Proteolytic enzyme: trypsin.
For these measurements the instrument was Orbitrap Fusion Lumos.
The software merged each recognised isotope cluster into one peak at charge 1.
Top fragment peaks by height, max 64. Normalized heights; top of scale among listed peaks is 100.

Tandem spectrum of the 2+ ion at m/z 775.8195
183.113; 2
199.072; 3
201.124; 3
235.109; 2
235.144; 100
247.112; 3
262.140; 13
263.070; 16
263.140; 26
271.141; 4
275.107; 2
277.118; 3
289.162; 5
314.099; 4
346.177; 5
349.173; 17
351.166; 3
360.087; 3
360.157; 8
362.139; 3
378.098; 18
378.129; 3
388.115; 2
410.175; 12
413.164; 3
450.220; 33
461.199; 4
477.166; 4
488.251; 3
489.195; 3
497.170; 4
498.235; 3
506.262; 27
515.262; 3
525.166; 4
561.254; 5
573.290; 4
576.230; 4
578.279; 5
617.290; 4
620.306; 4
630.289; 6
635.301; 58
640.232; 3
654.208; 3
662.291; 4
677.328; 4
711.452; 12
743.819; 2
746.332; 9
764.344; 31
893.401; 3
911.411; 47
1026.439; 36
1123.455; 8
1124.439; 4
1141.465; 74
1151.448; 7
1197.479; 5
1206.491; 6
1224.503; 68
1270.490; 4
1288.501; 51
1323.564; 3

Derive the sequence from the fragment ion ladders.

The precursor appears at m/z 775.8195 with charge 2+; its neutral mass is 1549.624 Da.

Starting from water plus a proton (19.018), the y series reads from the C-terminus:
y2 262.140: +243.122 = a gap, perhaps D + K, or R + S
y3 349.173: +87.033 = S
y4 450.220: +101.047 = T
y5 578.279: +128.059 = Q
y6 635.301: +57.022 = G
y7 764.344: +129.043 = E
y8 911.411: +147.067 = F
y9 1026.439: +115.028 = D
y10 1141.465: +115.026 = D
y11 1288.501: +147.036 = M(+15.99)
End of the y ladder to MH+: 262.13 = a gap, perhaps V + Y

b series, reading in from the N-terminus, initial value a proton (1.007):
b2 263.140: +262.133 = a gap, perhaps V + Y
b3 410.175: +147.035 = M(+15.99)
b5 640.232: +230.057 = maybe D + D

Together the steps give {262.133}M[Oxidation]DDFEGQTS{243.122}, with each open stretch written as its mass.

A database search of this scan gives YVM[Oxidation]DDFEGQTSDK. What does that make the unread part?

262.133: YV, 262.132 by calculation
243.122: DK, 243.122 by calculation
Whole peptide: calculated 1549.624 Da, measured 1549.624.

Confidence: firm
Ion assignments:
y2 +DK: 262.140
y3 +S: 349.173
y4 +T: 450.220
y5 +Q: 578.279
y6 +G: 635.301
y7 +E: 764.344
y8 +F: 911.411
y9 +D: 1026.439
y10 +D: 1141.465
y11 +M[Oxidation]: 1288.501
b2 +YV: 263.140
b3 +M[Oxidation]: 410.175
b5 +DD: 640.232
y5-NH3: 561.254
y6-H2O: 617.290
y7-H2O: 746.332
y8-H2O: 893.401
y10-H2O: 1123.455
y10-NH3: 1124.439
y11-CH4SO: 1224.503
y11-H2O: 1270.490
y12-CH4SO: 1323.564
b3-CH4SO: 346.177
b5-CH4SO: 576.230
a2: 235.144
p-CH4SO^2: 743.819
internal VM[Oxidation]: 247.112
internal M[Oxidation]D: 263.070
internal FE: 277.118
internal VM[Oxidation]D: 362.139
internal M[Oxidation]DD: 378.098
internal DDF: 378.129
internal VM[Oxidation]DD: 477.166
internal M[Oxidation]DDF: 525.166